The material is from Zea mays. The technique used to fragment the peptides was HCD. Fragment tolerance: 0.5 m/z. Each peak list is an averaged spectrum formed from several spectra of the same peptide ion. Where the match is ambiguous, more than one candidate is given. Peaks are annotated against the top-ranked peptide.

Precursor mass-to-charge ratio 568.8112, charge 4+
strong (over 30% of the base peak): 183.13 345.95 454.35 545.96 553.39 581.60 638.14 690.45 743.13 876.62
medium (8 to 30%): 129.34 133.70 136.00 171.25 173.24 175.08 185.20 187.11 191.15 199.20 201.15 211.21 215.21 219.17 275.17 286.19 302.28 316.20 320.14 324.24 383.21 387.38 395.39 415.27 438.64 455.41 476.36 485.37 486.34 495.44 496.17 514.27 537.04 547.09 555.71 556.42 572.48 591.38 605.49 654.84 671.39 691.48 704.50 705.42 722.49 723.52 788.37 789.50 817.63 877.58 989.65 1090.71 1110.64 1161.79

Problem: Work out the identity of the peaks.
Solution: y1 +R (175.08), y3 +AH (383.21), y4 +A (454.35), y5 +V (553.39), y6 +H (690.45), y6^2 (345.95), y7 +V (789.50), y8 +S (876.62), y9 +L (989.65), y10 +T (1090.71), y10^2 (545.96), y11 +A (1161.79), y11^2 (581.60), y12^2 +L (638.14), y14^2 +PI (743.13), b2 +LS (201.15), b3 +D (316.20), b4 +V (415.27), b5 +V (514.27), b8 +GGC[Carbamidomethyl] (788.37), b11^2 +PIL (556.42), y11-H2O^2 (572.48), b2-H2O (183.13), a2 (173.24), y6+i (691.48), y8+i (877.58)

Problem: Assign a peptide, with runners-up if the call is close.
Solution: LSDVVGGC[Carbamidomethyl]PILATLSVHVAAHR
Conf.: very high
Alternative assignments: none in contention

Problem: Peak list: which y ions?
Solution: y1, y3, y4, y5, y6, y7, y8, y9, y10, y11, y12 and y14.

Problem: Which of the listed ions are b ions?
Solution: b2, b3, b4, b5, b8 and b11.